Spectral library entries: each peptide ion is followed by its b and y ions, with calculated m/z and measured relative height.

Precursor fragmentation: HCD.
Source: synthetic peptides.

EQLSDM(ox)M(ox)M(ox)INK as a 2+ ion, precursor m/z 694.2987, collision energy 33
1130.489; 219 <y9>
1017.405; 537 <y8>
930.373; 234 <y7>
815.346; 165 <y6>
668.311; 179 <y5>
521.275; 155 <y4>
509.206; 62 <y8^2>
374.240; 138 <y3>
261.156; 553 <y2>
258.108; 1000 <b2>
147.113; 494 <y1>

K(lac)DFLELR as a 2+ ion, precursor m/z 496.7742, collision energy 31
792.425; 217 <y6>
677.398; 505 <y5>
576.303; 41 <b4>
530.330; 98 <y4>
463.219; 85 <b3>
417.246; 151 <y3>
316.150; 170 <b2>
288.203; 251 <y2>
175.119; 1000 <y1>

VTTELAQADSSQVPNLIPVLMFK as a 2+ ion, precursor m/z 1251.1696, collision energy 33
1887.004; 13 <y17>
1758.946; 31 <y16>
1687.909; 28 <y15>
1572.882; 27 <y14>
1485.850; 23 <y13>
1330.649; 20 <b13>
1270.759; 45 <y11>
1231.580; 15 <b12>
1171.691; 383 <y10>
1074.638; 16 <y9>
1016.490; 14 <b10>
960.595; 27 <y8>
929.457; 18 <b9>
847.511; 91 <y7>
814.430; 46 <b8>
743.393; 43 <b7>
734.427; 1000 <y6>
637.374; 18 <y5>
615.335; 53 <b6>
544.298; 60 <b5>
538.306; 146 <y4>
431.214; 75 <b4>
425.222; 147 <y3>
302.171; 9 <b3>
294.181; 149 <y2>
201.123; 47 <b2>
147.113; 60 <y1>

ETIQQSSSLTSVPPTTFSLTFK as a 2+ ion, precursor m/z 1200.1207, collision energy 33
1425.762; 87 <y13>
1324.715; 63 <y12>
1237.683; 48 <y11>
1138.614; 1000 <y10>
1041.562; 70 <y9>
974.479; 51 <b9>
944.509; 25 <y8>
843.461; 57 <y7>
600.299; 31 <b5>
595.345; 57 <y5>
472.240; 31 <b4>
395.229; 46 <y3>
344.182; 26 <b3>
294.181; 23 <y2>
231.098; 20 <b2>
147.113; 35 <y1>

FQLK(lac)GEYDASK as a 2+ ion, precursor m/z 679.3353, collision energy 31
1210.595; 13 <y10>
1082.536; 597 <y9>
1053.489; 2 <b8>
969.452; 444 <y8>
938.462; 1 <b7>
769.336; 678 <y7>
712.315; 63 <y6>
605.801; 26 <y10^2>
589.334; 50 <b4>
583.272; 175 <y5>
541.772; 56 <y9^2>
527.248; 12 <b8^2>
485.230; 63 <y8^2>
420.209; 139 <y4>
389.218; 173 <b3>
385.172; 12 <y7^2>
305.182; 155 <y3>
276.134; 1000 <b2>
234.145; 150 <y2>
147.113; 166 <y1>

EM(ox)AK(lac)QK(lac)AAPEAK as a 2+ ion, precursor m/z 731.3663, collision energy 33
1185.647; 228 <y10>
1114.610; 135 <y9>
1018.487; 20 <b8>
947.450; 19 <b7>
914.494; 284 <y8>
876.413; 20 <b6>
786.436; 321 <y7>
676.297; 23 <b5>
593.327; 8 <y10^2>
586.320; 314 <y6>
557.809; 46 <y9^2>
548.238; 32 <b4>
515.282; 381 <y5>
457.751; 10 <y8^2>
444.245; 1000 <y4>
348.122; 55 <b3>
347.193; 44 <y3>
277.085; 118 <b2>
218.150; 326 <y2>
147.113; 78 <y1>

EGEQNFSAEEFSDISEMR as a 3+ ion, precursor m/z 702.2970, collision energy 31
1470.566; 5 <b13>
1355.539; 2 <b12>
1242.531; 86 <y10>
1121.438; 122 <b10>
1113.488; 201 <y9>
992.396; 103 <b9>
988.421; 4 <y17^2>
984.445; 533 <y8>
863.353; 97 <b8>
837.377; 1000 <y7>
831.359; 2 <y14^2>
792.316; 112 <b7>
750.345; 560 <y6>
705.284; 100 <b6>
635.318; 648 <y5>
621.769; 7 <y10^2>
558.215; 104 <b5>
522.234; 938 <y4>
492.726; 67 <y8^2>
444.173; 75 <b4>
435.202; 250 <y3>
316.114; 79 <b3>
306.159; 447 <y2>
261.621; 12 <y4^2>
187.071; 96 <b2>
175.119; 333 <y1>

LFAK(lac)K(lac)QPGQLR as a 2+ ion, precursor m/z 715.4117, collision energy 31
1316.732; 11 <y10>
1255.704; 2 <b10>
1169.664; 360 <y9>
1098.627; 193 <y8>
1014.562; 4 <b8>
898.510; 524 <y7>
860.488; 51 <b6>
732.429; 58 <b5>
698.394; 551 <y6>
658.870; 10 <y10^2>
585.336; 51 <y9^2>
570.336; 1000 <y5>
549.817; 70 <y8^2>
532.313; 92 <b4>
507.785; 3 <b8^2>
473.283; 96 <y4>
449.759; 12 <y7^2>
416.262; 26 <y3>
332.197; 76 <b3>
288.203; 79 <y2>
285.672; 5 <y5^2>
261.160; 320 <b2>
175.119; 153 <y1>

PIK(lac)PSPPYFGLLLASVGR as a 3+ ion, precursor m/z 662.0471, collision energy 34
1382.772; 26 <b12>
1292.736; 40 <y12>
1269.688; 142 <b11>
1195.683; 61 <y11>
1156.604; 525 <b10>
1099.582; 34 <b9>
1032.620; 181 <y10>
952.514; 253 <b8>
885.552; 361 <y9>
828.530; 101 <y8>
715.446; 496 <y7>
695.398; 50 <y13^2>
692.398; 73 <b6>
635.348; 58 <b11^2>
602.362; 1000 <y6>
595.345; 250 <b5>
578.805; 378 <b10^2>
550.295; 90 <b9^2>
489.278; 873 <y5>
476.761; 52 <b8^2>
418.241; 406 <y4>
411.260; 308 <b3>
395.229; 155 <b7^2>
346.703; 137 <b6^2>
331.209; 123 <y3>
298.176; 46 <b5^2>
232.140; 83 <y2>
211.144; 47 <b2>
175.119; 169 <y1>

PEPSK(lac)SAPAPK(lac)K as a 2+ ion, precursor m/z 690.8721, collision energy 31
1154.642; 722 <y10>
1057.589; 138 <y9>
970.557; 108 <y8>
937.463; 146 <b9>
770.441; 323 <y7>
769.373; 50 <b7>
683.409; 136 <y6>
612.372; 487 <y5>
611.304; 60 <b5>
577.824; 929 <y10^2>
529.298; 246 <y9^2>
515.319; 5 <y4>
485.782; 60 <y8^2>
444.282; 677 <y3>
433.716; 21 <b8^2>
411.187; 24 <b4>
347.229; 67 <y2>
324.155; 31 <b3>
227.103; 1000 <b2>
147.113; 359 <y1>

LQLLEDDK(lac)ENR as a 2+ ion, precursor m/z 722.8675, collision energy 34
1203.585; 1000 <y9>
1090.501; 756 <y8>
977.417; 758 <y7>
848.374; 351 <y6>
733.348; 264 <y5>
618.321; 260 <y4>
468.318; 15 <b4>
418.204; 73 <y3>
355.234; 304 <b3>
289.162; 137 <y2>
242.150; 908 <b2>
175.119; 213 <y1>